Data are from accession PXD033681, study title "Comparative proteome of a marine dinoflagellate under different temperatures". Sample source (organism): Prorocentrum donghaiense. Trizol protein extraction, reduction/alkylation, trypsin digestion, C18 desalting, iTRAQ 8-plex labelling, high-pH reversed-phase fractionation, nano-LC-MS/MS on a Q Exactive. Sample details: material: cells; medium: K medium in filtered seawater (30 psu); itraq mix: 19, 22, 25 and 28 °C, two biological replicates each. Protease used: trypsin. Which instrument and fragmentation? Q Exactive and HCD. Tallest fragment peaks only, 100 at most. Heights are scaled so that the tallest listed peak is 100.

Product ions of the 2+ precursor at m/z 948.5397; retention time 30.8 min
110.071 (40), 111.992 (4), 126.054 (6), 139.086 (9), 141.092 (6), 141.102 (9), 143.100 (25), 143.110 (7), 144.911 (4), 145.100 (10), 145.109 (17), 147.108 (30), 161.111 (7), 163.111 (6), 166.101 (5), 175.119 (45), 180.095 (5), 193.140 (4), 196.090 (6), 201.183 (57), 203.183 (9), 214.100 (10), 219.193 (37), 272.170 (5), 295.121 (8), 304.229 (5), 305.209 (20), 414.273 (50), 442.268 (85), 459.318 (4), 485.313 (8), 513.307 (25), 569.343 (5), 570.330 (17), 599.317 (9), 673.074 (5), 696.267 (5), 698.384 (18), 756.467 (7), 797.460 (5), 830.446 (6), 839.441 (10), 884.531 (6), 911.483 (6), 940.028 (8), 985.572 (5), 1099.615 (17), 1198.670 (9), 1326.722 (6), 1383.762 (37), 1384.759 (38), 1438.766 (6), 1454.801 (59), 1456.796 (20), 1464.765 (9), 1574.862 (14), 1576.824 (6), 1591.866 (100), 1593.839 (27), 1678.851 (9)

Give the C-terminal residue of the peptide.
Arginine (R)

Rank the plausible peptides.
1. [+304.2054]-HAGGAVNTGAGIQGLIR (confidence 99%)

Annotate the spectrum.
110.071 H immonium, 175.119 y_1, 305.209 tag ion, 414.273 a_1, 442.268 b_1, 485.313 a_2, 513.307 b_2, 569.343 y_5-NH3, 570.330 b_3, 599.317 b_11^2, 698.384 b_5, 756.467 y_7, 797.460 b_6, 884.531 y_9, 911.483 b_7, 940.028 prec-NH3^2, 985.572 y_10, 1099.615 y_11, 1198.670 y_12, 1383.762 y_15, 1384.759 y_15 iso1, 1438.766 b_13, 1454.801 y_16

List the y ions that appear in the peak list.
y1, y7, y9, y10, y11, y12, y15 and y16.